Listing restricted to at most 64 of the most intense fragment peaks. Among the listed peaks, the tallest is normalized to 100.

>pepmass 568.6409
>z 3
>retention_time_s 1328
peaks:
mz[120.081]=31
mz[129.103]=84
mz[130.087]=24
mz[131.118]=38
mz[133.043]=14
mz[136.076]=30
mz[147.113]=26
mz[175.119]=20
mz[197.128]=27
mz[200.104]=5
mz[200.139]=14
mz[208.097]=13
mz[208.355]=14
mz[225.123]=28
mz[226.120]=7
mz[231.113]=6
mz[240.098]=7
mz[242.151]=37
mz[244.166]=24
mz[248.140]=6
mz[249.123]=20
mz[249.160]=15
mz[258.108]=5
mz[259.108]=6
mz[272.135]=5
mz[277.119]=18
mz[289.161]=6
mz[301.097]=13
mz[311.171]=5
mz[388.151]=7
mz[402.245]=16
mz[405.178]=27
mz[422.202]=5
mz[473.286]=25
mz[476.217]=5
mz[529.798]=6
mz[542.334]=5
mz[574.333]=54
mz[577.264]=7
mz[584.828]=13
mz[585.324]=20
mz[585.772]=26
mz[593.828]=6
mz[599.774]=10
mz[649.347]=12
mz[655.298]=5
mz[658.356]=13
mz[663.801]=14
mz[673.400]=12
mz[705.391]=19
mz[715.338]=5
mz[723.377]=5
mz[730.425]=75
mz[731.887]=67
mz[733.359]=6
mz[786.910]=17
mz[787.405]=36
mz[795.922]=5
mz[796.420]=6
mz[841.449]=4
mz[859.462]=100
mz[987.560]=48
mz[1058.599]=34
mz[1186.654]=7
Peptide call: IQFEQAKEGVTALNR (prob. 99%)
Mods: none
Cleavages seen: 14 of 14
Order taken from the database: none
Matched peaks:
  120.081 immonium F
  175.119 y(1)
  200.104 int(QA)
  200.139 int(AK)
  225.123 b(2)-17
  240.098 int(EQ-18)
  242.151 b(2)
  249.123 int(FE-28)
  258.108 int(EQ)
  259.108 int(FE-18)
  272.135 y(2)-17
  277.119 int(FE)
  289.161 y(2)
  402.245 y(3)
  405.178 int(QFE)
  473.286 y(4)
  476.217 int(FEQA)
  529.798 y(10)^2
  574.333 y(5)
  584.828 y(11)-18^2
  585.324 y(11)-17^2
  593.828 y(11)^2
  649.347 y(12)-18^2
  658.356 y(12)^2
  673.400 y(6)
  723.377 y(13)-17^2
  730.425 y(7)
  731.887 y(13)^2
  786.910 y(14)-18^2
  787.405 y(14)-17^2
  795.922 y(14)^2
  796.420 y(14)^2+i
  841.449 y(8)-18
  859.462 y(8)
  987.560 y(9)
  1058.599 y(10)
  1186.654 y(11)

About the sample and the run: Enzyme: trypsin. These are HCD spectra acquired on Q Exactive.